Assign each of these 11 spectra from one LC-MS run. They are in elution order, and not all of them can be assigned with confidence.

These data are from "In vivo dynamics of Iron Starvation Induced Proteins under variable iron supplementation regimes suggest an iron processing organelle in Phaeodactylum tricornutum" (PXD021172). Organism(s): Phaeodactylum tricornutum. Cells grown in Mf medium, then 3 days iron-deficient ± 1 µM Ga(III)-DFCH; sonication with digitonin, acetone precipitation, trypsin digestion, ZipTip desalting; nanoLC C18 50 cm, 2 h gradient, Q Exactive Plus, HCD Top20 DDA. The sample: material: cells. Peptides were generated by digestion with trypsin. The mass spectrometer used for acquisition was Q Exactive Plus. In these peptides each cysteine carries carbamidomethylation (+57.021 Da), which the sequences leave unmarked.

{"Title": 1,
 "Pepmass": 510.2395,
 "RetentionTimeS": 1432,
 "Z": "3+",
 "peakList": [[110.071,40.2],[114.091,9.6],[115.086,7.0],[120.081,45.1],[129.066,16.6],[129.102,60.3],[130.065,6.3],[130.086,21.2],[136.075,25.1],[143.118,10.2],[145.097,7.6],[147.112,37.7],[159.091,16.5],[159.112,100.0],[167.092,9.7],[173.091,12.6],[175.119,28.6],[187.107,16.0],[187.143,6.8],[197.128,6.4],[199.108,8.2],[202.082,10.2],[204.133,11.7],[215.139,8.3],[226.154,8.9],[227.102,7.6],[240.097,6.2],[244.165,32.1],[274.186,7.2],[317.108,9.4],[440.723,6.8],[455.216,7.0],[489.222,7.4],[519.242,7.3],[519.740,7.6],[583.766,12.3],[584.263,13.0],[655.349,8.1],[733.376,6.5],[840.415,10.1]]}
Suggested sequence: GSPELDTHSSWQGK (0.60)
Assigned peaks: y1-H2O at 129.102 | H immonium at 110.071 | y1 at 147.112 | y1-NH3 at 130.086 | W immonium at 159.091 | y2-NH3 at 187.107 | y2 at 204.133 | internal PELD at 455.216

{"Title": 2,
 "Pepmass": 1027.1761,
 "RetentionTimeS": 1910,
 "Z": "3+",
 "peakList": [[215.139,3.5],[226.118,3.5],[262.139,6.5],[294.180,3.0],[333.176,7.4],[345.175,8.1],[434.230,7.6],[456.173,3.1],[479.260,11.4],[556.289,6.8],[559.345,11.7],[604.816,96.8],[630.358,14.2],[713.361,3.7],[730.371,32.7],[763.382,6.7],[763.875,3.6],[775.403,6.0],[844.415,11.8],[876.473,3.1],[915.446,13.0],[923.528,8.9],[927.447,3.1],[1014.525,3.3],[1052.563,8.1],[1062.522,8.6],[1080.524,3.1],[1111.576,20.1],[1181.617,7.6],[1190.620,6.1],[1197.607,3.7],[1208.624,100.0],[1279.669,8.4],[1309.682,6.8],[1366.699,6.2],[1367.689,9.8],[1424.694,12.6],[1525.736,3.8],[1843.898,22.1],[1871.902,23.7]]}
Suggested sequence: LTTGTRPPVEEQDTSTSAPPVANPQATADK (0.99)
Mass error: -1.3 ppm
Matched intensity: 88%
Bonds covered: 19 of 29
Assigned peaks: y12 at 1208.624 | y12^2 at 604.816 | y7 at 730.371 | b18 at 1871.902 | a18 at 1843.898 | y11 at 1111.576 | b6 at 630.358 | y9 at 915.446 | b13 at 1424.694 | y8 at 844.415 | internal PPVAN at 479.260 | b9 at 923.528 | y13 at 1279.669 | b10 at 1052.563 | b11 at 1181.617 | y4 at 434.230 | y3 at 333.176 | b12 at 1309.682 | y11^2 at 556.289 | b14^2 at 763.382 | y2 at 262.139 | y14 at 1366.699 | y12-H2O at 1190.620 | b14 at 1525.736 | b2 at 215.139 | internal PQ at 226.118 | y10 at 1014.525 | b18-H2O^2 at 927.447 | internal PPV at 294.180

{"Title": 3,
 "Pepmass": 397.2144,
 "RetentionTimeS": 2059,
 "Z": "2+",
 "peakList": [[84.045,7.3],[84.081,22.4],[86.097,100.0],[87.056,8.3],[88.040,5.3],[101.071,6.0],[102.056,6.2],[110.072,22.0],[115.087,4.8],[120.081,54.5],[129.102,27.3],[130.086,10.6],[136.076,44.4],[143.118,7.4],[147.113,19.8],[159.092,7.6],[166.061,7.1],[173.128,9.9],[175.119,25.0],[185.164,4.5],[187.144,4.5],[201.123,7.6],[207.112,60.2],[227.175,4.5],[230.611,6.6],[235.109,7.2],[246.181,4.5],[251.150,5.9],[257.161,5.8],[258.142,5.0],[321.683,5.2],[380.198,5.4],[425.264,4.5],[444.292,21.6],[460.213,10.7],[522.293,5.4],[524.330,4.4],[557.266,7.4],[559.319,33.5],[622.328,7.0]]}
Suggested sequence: SFDGLVR (0.85)
Mass error: +1.6 ppm
Matched intensity: 51%
Bonds covered: 3 of 6
Assigned peaks: L/I immonium at 86.097 | a2 at 207.112 | F immonium at 120.081 | y5 at 559.319 | y1 at 175.119 | y4 at 444.292 | b2 at 235.109 | y2-NH3 at 257.161 | D immonium at 88.040

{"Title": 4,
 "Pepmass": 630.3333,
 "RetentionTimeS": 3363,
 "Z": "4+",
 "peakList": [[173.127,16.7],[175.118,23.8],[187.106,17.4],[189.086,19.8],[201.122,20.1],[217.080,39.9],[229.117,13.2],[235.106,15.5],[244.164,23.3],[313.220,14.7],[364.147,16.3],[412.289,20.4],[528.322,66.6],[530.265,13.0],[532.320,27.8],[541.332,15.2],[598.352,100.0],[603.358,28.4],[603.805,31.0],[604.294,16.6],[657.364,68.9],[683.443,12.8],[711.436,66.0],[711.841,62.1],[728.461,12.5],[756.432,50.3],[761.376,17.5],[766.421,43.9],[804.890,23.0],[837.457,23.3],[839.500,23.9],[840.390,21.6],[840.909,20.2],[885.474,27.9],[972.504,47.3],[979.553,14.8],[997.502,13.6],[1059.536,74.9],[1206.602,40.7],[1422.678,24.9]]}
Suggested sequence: KAIVEGLQASVSEFSSEVEGARPK (0.99)
Mass error: -1.3 ppm
Matched intensity: 79%
Bonds covered: 17 of 23
Assigned peaks: b6 at 598.352 | y10 at 1059.536 | y6 at 657.364 | y5 at 528.322 | b7 at 711.436 | y13^2 at 711.841 | y7 at 756.432 | y9 at 972.504 | y11 at 1206.602 | internal SE at 217.080 | y11^2 at 603.805 | y8 at 885.474 | y13 at 1422.678 | b8 at 839.500 | y2 at 244.164 | y15^2 at 804.890 | b4 at 412.289 | internal VE-CO at 201.122 | internal SE-CO at 189.086 | y14^2 at 761.376 | internal SV at 187.106 | internal SEF at 364.147 | internal FS at 235.106 | b5 at 541.332 | b10-H2O at 979.553 | b3 at 313.220 | internal VE at 229.117 | a7 at 683.443

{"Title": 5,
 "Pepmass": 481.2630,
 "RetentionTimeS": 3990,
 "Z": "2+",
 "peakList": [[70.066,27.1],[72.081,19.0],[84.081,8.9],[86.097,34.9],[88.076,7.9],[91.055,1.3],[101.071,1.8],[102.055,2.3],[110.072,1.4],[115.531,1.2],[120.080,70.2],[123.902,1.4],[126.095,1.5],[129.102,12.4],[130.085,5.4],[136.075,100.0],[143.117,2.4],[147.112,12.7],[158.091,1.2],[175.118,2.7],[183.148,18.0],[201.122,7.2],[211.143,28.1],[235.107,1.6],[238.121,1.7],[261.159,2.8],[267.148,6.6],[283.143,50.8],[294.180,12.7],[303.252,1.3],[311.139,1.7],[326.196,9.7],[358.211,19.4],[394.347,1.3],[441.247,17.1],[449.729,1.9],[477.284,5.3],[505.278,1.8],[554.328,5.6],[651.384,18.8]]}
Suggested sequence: YFPLFFK (0.99)
Mass error: +0.5 ppm
Matched intensity: 87%
Bonds covered: 5 of 6
Assigned peaks: Y immonium at 136.075 | F immonium at 120.080 | a2 at 283.143 | L/I immonium at 86.097 | internal PL at 211.143 | P immonium at 70.066 | internal FPL at 358.211 | y5 at 651.384 | internal PL-CO at 183.148 | y3 at 441.247 | y1 at 147.112 | y2 at 294.180 | y1-H2O at 129.102 | y5^2 at 326.196 | K-NH3 immonium at 84.081 | y4 at 554.328 | y1-NH3 at 130.085 | internal LF at 261.159 | internal FPLF at 505.278 | b2 at 311.139

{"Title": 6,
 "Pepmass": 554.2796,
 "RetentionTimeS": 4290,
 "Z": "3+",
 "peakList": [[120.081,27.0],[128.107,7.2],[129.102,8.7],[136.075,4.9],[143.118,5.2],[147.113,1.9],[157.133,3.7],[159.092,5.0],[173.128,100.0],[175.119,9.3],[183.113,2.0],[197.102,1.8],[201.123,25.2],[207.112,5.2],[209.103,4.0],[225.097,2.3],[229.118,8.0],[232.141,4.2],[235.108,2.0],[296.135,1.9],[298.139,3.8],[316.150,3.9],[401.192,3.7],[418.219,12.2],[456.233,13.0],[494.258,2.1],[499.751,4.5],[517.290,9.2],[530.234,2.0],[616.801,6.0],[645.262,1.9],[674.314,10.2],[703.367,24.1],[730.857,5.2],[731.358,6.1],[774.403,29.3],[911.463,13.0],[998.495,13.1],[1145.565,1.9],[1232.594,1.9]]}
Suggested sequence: SIIDSFSHAWVWGR (0.99)
Mass error: +0.7 ppm
Matched intensity: 91%
Bonds covered: 12 of 13
Assigned peaks: a2 at 173.128 | y6 at 774.403 | F immonium at 120.081 | b2 at 201.123 | y5 at 703.367 | y8 at 998.495 | y7 at 911.463 | y7^2 at 456.233 | y3 at 418.219 | y11^2 at 674.314 | y1 at 175.119 | y4 at 517.290 | internal ID at 229.118 | y12^2 iso1 at 731.358 | y10^2 at 616.801 | internal SF-CO at 207.112 | y12^2 at 730.857 | W immonium at 159.092 | y8^2 at 499.751 | y2 at 232.141 | internal HA at 209.103 | internal IDS at 316.150 | internal IDS-H2O at 298.139 | y3-NH3 at 401.192 | internal SH at 225.097 | b2-H2O at 183.113 | internal SF at 235.108 | y9 at 1145.565 | internal SHA at 296.135 | y10 at 1232.594 | internal SH-CO at 197.102

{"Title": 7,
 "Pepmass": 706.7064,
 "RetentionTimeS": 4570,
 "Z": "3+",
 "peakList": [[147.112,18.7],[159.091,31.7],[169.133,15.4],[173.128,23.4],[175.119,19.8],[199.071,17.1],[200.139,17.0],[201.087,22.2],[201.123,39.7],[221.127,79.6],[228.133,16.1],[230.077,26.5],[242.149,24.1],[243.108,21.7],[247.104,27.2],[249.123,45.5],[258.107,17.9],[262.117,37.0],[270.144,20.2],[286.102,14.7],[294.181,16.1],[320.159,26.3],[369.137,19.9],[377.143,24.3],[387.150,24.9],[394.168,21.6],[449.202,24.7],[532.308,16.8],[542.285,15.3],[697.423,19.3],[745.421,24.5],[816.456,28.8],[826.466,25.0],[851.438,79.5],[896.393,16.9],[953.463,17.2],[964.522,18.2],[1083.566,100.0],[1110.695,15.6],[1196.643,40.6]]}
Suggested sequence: KELVNLEAADILQSTVFNN (0.90)
Mass error: -1.5 ppm
Matched intensity: 31%
Bonds covered: 6 of 18
Assigned peaks: b10 at 1083.566 | b11 at 1196.643 | y2 at 247.104 | y2-NH3 at 230.077 | b7 at 826.466 | internal EAAD at 387.150 | y3-NH3 at 377.143 | y3 at 394.168 | b6 at 697.423 | internal AAD at 258.107 | b10^2 at 542.285

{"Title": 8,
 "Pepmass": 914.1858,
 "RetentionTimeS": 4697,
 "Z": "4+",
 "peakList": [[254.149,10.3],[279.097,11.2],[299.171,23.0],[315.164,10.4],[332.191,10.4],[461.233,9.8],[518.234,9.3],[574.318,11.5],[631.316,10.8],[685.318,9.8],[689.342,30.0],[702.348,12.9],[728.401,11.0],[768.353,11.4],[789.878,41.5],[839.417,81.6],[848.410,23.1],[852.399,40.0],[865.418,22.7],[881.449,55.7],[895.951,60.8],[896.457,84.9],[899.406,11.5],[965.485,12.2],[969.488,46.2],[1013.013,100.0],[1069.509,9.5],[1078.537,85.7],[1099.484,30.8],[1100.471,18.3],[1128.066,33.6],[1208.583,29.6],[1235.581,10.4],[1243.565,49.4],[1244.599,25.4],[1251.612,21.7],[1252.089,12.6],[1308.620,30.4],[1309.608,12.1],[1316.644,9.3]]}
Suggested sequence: INAFNAAYGTESCVMSFIVNRPSNEPGFYLER (0.90)
Mass error: +1.7 ppm
Matched intensity: 64%
Bonds covered: 14 of 31
Assigned peaks: y17^2 at 1013.013 | y18^2 at 1078.537 | y15^2 iso1 at 896.457 | y14^2 at 839.417 | y15^2 at 895.951 | y7 at 881.449 | y16^2 at 969.488 | y13^2 at 789.878 | y19^2 at 1128.066 | y11 at 1308.620 | b3 at 299.171 | b8 at 865.418 | y21^2 at 1251.612 | b7 at 702.348 | b6 at 631.316 | b7-NH3 at 685.318 | y18-H2O^2 at 1069.509

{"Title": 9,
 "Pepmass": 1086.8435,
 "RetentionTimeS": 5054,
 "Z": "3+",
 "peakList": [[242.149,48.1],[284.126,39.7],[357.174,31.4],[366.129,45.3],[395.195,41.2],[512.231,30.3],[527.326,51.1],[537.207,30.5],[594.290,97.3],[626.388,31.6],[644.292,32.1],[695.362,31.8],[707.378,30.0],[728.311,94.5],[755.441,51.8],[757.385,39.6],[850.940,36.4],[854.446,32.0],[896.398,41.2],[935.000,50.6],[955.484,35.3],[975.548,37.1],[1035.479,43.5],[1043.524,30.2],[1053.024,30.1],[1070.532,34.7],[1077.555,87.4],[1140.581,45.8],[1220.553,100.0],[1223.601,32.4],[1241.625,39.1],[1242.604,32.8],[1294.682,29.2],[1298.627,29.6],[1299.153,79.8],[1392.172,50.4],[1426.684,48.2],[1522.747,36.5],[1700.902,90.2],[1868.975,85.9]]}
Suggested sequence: AYCAAQQYDDVVSFLTGQTGQTFLAQM(ox)TK (0.90)
Mass error: +2.4 ppm
Matched intensity: 23%
Bonds covered: 9 of 28
Assigned peaks: y5 at 594.290 | y13 at 1426.684 | y10 at 1140.581 | y3 at 395.195 | y11 at 1241.625 | y8 at 955.484 | y11-H2O at 1223.601 | y7 at 854.446 | b5 at 537.207 | y6 at 707.378

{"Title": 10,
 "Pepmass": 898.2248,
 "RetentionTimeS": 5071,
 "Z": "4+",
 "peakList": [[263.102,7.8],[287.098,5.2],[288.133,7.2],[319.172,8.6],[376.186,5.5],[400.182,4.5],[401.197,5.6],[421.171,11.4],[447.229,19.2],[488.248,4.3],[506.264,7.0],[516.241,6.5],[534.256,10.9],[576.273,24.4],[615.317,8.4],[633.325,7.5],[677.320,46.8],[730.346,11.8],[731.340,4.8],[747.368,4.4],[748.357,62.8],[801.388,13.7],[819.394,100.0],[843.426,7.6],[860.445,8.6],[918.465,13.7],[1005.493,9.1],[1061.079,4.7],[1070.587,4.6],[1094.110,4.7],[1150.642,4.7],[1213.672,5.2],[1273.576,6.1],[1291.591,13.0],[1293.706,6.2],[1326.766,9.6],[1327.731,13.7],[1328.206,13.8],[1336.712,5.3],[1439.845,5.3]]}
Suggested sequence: GTFDLVNILADLSKDKGAITIIGGGDSVAATEQSGR (0.90)
Mass error: +1.8 ppm
Matched intensity: 86%
Bonds covered: 14 of 35
Assigned peaks: y8 at 819.394 | y7 at 748.357 | y6 at 677.320 | y5 at 576.273 | y4 at 447.229 | b27-NH3^2 at 1328.206 | y9 at 918.465 | y8-H2O at 801.388 | y14 at 1291.591 | b7-NH3 at 730.346 | b4 at 421.171 | b5 at 534.256 | y10 at 1005.493 | b8 at 860.445 | y3 at 319.172 | b6-H2O at 615.317 | internal FD at 263.102 | b8-NH3 at 843.426 | b6 at 633.325 | b3-H2O at 288.133 | a5 at 506.264 | b5-H2O at 516.241 | y14-H2O at 1273.576 | y8-H2O^2 at 401.197 | internal FDL at 376.186 | b27^2 at 1336.712 | internal GGGD at 287.098 | b7 at 747.368

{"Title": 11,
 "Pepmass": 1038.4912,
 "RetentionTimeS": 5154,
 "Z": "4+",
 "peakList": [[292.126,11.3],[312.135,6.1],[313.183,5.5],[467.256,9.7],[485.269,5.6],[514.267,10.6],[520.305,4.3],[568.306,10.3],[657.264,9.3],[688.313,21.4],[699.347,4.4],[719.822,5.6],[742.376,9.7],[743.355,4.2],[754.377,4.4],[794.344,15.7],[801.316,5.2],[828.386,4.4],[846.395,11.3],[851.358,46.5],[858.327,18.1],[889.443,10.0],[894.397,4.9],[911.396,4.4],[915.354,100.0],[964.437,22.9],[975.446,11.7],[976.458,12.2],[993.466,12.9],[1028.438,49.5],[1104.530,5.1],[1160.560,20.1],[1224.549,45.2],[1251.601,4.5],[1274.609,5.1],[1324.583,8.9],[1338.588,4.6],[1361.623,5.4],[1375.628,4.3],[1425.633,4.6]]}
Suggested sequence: VVNTATMEFPMTALVEAYQVSNGNSASNPVIGGGSGYM(ox)DR (0.90)
Mass error: +6.6 ppm
Matched intensity: 80%
Bonds covered: 12 of 39
Assigned peaks: y9 at 915.354 | y10 at 1028.438 | y9-CH4SO at 851.358 | y12 at 1224.549 | y10-CH4SO at 964.437 | y12-CH4SO at 1160.560 | y8 at 858.327 | b9 at 993.466 | b9-NH3 at 976.458 | b9-H2O at 975.446 | b8 at 846.395 | internal YQ at 292.126 | internal PMTAL at 514.267 | b6-H2O at 568.306 | b5-H2O at 467.256 | y5 at 657.264 | b5 at 485.269 | b3 at 313.183 | y7 at 801.316 | y13-CH4SO at 1274.609 | y13 at 1338.588 | y14 at 1425.633 | b7-H2O at 699.347 | b8-H2O at 828.386 | b13-H2O at 1375.628